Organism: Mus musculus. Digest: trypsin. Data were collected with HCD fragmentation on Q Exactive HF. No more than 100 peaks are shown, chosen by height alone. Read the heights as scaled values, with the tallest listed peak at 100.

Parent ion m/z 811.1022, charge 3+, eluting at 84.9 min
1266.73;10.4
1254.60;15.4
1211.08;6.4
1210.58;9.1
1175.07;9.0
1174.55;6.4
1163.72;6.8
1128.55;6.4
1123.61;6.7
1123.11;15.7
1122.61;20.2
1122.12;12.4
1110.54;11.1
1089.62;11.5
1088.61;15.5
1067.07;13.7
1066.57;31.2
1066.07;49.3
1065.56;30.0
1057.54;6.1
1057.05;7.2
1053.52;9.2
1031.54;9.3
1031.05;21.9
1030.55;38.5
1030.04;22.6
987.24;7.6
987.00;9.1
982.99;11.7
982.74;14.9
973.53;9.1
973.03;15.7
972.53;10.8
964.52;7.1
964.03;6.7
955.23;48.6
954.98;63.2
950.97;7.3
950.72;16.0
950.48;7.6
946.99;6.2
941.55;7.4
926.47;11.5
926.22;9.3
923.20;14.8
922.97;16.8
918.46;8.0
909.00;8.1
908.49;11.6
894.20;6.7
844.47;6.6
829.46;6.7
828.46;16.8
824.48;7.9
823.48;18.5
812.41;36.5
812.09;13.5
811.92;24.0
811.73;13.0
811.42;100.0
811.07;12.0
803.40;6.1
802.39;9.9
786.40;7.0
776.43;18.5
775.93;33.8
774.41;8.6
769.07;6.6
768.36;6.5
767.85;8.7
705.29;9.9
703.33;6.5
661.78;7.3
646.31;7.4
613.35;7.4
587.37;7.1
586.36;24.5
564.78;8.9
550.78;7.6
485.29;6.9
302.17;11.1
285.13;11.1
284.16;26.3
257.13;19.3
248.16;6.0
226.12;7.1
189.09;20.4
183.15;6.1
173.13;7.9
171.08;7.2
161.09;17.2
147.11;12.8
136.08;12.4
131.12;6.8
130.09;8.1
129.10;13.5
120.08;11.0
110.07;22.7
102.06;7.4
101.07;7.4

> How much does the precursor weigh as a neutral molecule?
2430.285 Da = 3 × (m/z − 1.00728).

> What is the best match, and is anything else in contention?
TSLADQEEVRTIFINQPQLTK 0.99

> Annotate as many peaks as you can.
147.11 y1 +K
248.16 y2 +T
586.36 y5 +PQL
828.46 y7 +NQ
941.55 y8 +I
1088.61 y9 +F
908.49 y15++
972.53 y16++ +Q
1030.04 y17++ +D
1065.56 y18++ +A
1122.12 y19++ +L
189.09 b2 +TS
302.17 b3 +L
129.10 y1-H2O
130.09 y1-NH3
964.03 y16-NH3++
1057.05 y18-NH3++
171.08 b2-H2O
284.16 b3-H2O
161.09 a2
101.07 immonium Q
102.06 immonium E
120.08 immonium F
587.37 y5 iso1
829.46 y7 iso1
909.00 y15++ iso1
964.52 y16-NH3++ iso1
973.03 y16++ iso1
973.53 y16++ iso2
1030.55 y17++ iso1
1031.05 y17++ iso2
1066.07 y18++ iso1
1066.57 y18++ iso2
1067.07 y18++ iso3
1089.62 y9 iso1
1122.61 y19++ iso1
1123.11 y19++ iso2
1123.61 y19++ iso3

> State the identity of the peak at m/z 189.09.
Peak at m/z 189.09, assigned b2: the first 2 residues (TS), charge 1+.